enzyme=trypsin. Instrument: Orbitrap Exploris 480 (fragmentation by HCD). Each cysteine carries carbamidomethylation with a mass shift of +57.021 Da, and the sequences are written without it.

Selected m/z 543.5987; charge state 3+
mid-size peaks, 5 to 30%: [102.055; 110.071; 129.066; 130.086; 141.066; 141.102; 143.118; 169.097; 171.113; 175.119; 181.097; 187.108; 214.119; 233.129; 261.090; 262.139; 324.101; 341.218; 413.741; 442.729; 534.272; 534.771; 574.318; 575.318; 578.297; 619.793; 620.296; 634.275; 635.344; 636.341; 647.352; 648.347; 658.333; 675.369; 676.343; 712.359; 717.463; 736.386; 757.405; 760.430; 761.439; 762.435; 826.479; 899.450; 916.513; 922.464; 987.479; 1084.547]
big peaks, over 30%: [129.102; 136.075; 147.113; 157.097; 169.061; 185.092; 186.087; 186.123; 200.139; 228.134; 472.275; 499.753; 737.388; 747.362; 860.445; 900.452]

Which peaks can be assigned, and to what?
| m/z | ion |
|---|---|
| 147.11 | y1 +K |
| 658.33 | y5 |
| 757.41 | y6 +V |
| 987.48 | y8 +TE |
| 1084.55 | y9 +P |
| 578.30 | y10^2 +A |
| 214.12 | b2 +NV |
| 129.10 | y1-18 |
| 130.09 | y1-17 |
| 534.27 | y9-17^2 |
| 186.12 | a2 |
| 102.06 | imm(E) |
| 110.07 | imm(H) |

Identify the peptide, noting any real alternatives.
1. NVEMAPTEVVQM[+15.9949]HK - very high, 99%

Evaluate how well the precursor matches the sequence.
The calculated m/z comes out at 543.5972, for an error of +2.7 ppm.

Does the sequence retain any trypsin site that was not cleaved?
No missed sites.

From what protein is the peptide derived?
Iron-sulfur cluster carrier protein (DWW10_18295, A0A412XYB7, Bacteroides intestinalis), residues 353 to 366; it is shared, with other genes numbering 2.